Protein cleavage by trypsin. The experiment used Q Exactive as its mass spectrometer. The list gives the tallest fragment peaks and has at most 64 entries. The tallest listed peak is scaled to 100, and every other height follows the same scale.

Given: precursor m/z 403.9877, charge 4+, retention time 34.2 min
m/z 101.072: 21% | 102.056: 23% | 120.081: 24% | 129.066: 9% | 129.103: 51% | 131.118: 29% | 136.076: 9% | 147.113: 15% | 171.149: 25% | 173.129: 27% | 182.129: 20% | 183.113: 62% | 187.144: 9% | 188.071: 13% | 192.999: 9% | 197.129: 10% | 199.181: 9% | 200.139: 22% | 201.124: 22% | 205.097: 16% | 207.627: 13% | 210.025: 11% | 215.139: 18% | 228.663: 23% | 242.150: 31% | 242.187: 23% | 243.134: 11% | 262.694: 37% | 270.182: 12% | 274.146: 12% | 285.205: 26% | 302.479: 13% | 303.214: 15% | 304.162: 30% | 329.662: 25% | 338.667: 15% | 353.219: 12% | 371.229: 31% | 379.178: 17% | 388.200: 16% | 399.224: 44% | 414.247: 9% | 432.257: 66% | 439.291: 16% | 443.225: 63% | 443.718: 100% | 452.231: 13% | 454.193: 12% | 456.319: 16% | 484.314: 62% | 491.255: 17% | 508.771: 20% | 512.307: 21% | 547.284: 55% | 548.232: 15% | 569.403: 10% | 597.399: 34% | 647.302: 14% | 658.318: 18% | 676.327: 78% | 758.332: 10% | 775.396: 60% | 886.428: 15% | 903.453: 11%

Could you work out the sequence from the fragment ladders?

Given a precursor m/z of 403.9877 and a charge of 4+, the neutral mass equals 1611.922 Da.

Starting from water plus a proton (19.018), the y series reads from the C-terminus:
y1 147.113: +128.095 = K
y2 303.214: +156.101 = R
y3 432.257: +129.043 = E
y4 547.284: +115.027 = D
y5 676.327: +129.043 = E
y6 775.396: +99.069 = V
y7 903.453: +128.057 = Q
From: last y ion; to: whole peptide (MH+); difference: 709.48 = a stretch that the mass alone does not identify

b ladder, starting at 1.007 for a proton, read from the N-terminus:
b2 242.187: +241.180 = a gap consistent with K + L/I
b3 371.229: +129.042 = E
b4 484.314: +113.085 = L/I
b5 597.399: +113.085 = L/I

Joining the ladders at b 597.399 and y 903.453: 113.08 = L/I

What the steps support is <241.180>ELLLQVEDERK; they leave the rest open. Each L may be isoleucine.

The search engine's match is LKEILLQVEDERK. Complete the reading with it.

241.180 Da is LK, whose residues add up to 241.179.
Its calculated mass is 1611.920 Da, and the precursor gives 1611.922.

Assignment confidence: confident
Ions assigned: y1 147.113 | y2 303.214 | y3 432.257 | y4 547.284 | y4^2+ 274.146 | y5 676.327 | y5^2+ 338.667 | y6 775.396 | y6^2+ 388.200 | y7 903.453 | y7^2+ 452.231 | y8^2+ 508.771 | b2 242.187 | b3 371.229 | b4 484.314 | b5 597.399 | y1-H2O 129.103 | y2-H2O 285.205 | y3-H2O 414.247 | y3-H2O^2+ 207.627 | y5-H2O 658.318 | y5-H2O^2+ 329.662 | y7-NH3 886.428 | y7-H2O^2+ 443.225 | y7-NH3^2+ 443.718 | b3-H2O 353.219 | a4 456.319 | a5 569.403 | EI-CO internal 215.139 | LQ internal 242.150 | EI internal 243.134 | immonium Q 101.072 | immonium E 102.056